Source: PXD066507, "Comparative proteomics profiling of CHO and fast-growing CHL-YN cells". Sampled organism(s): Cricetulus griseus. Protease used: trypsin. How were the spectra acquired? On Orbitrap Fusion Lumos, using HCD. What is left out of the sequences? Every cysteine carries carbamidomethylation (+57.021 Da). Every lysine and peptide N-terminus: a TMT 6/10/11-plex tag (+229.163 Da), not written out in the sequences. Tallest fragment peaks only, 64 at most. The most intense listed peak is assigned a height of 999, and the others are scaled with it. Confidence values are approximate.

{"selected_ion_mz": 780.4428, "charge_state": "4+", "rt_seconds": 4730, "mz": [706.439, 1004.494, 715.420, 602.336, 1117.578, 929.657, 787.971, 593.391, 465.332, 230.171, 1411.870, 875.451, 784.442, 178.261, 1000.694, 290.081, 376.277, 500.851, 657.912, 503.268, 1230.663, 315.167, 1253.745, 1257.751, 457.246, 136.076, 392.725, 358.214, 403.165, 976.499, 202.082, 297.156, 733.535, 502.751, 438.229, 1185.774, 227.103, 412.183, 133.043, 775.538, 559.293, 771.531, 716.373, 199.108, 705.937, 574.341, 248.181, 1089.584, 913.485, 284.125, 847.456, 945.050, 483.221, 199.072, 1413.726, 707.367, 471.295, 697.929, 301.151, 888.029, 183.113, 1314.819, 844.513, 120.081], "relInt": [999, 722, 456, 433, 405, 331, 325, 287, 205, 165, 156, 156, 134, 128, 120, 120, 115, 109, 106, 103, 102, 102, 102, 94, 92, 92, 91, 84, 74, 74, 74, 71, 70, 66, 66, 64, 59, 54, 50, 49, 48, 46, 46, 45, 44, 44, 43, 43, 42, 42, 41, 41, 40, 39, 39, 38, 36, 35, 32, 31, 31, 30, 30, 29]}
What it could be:
1. DGTVLCELINSLYPEGQAPVKK: firm
Elemental formula: C131[13C]12H235N30[15N]3O41S
Intensity explained: 83%
Bond coverage: 17 of 21
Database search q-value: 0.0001
Precursor neutral mass: 3117.742 Da
Residues whose order the peaks leave open: D1-T3, G16-Q17, P19-V20
Annotated peaks: 376.277 [y1], 733.535 [y2], 929.657 [y4], 465.332 [y4++], 1000.694 [y5], 500.851 [y5++], 1185.774 [y7], 593.391 [y7++], 1314.819 [y8], 657.912 [y8++], 1411.870 [y9], 706.439 [y9++], 471.295 [y9+++], 787.971 [y10++], 844.513 [y11++], 888.029 [y12++], 945.050 [y13++], 503.268 [b3], 602.336 [b4], 715.420 [b5], 875.451 [b6], 1004.494 [b7], 1117.578 [b8], 1230.663 [b9], 697.929 [y9-NH3++], 1413.726 [b11-H2O], 574.341 [a4], 847.456 [a6], 976.499 [a7], 1089.584 [a8], 199.108 [internal PE-CO], 202.082 [internal NS], 227.103 [internal PE], 284.125 [internal PEG], 290.081 [internal CE], 297.156 [internal QAP], 315.167 [internal INS], 403.165 [internal LCE], 412.183 [internal PEGQ], 483.221 [internal PEGQA], 133.043 [imm. C(cam)], 136.076 [imm. Y], 230.171 [cleaved tag]